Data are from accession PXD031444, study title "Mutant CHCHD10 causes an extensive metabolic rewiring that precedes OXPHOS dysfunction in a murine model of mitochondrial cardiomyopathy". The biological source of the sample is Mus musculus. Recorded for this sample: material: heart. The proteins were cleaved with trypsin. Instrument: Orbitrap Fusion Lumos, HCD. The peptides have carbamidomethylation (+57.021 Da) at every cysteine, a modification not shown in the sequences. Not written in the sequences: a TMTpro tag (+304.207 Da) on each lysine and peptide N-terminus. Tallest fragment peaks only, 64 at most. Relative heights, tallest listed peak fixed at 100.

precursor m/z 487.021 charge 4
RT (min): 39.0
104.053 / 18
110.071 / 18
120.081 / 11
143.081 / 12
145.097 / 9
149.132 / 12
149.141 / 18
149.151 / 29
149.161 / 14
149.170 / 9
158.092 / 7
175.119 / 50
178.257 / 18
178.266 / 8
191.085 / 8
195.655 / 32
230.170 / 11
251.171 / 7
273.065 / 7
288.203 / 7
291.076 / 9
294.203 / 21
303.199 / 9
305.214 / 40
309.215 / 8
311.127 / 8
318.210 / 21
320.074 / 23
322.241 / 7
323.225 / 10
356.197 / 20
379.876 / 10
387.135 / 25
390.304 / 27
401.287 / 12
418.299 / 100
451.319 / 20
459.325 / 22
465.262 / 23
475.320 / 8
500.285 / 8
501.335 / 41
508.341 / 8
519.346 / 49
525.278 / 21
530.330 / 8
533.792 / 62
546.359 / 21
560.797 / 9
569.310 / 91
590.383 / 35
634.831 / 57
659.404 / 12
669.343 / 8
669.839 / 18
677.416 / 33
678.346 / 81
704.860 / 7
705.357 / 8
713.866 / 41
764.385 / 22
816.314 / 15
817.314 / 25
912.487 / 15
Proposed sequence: ITASMAHNREELLR (0.99)
Modifications: only the fixed ones
Calculated mass: 1944.0536 Da
Explained intensity: 67%
Backbone bonds with an ion: 11 of 13
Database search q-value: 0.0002
Protein: Band 3 anion transport protein (Slc4a1, P04919)
Taxon: Mus musculus
Neutral mass: 1944.055 Da
Order not shown by the fragments: N8-E10
Ion assignments: 104.053: imm. M, 110.071: imm. H, 158.092: y(1)-17, 175.119: y(1), 288.203: y(2), 305.214: tag ion, 356.197: y(8)(3+), 379.876: y(9)(3+), 390.304: a(1), 401.287: y(3), 418.299: b(1), 465.262: y(7)(2+), 501.335: b(2)-18, 519.346: b(2), 525.278: y(8)-17(2+), 530.330: y(4), 533.792: y(8)(2+), 560.797: y(9)-17(2+), 569.310: y(9)(2+), 590.383: b(3), 634.831: y(10)(2+), 659.404: b(4)-18, 669.343: y(11)-18(2+), 669.839: y(11)-17(2+), 677.416: b(4), 678.346: y(11)(2+), 704.860: y(12)-18(2+), 705.357: y(12)-17(2+), 713.866: y(12)(2+), 764.385: y(13)(2+), 912.487: y(7)-17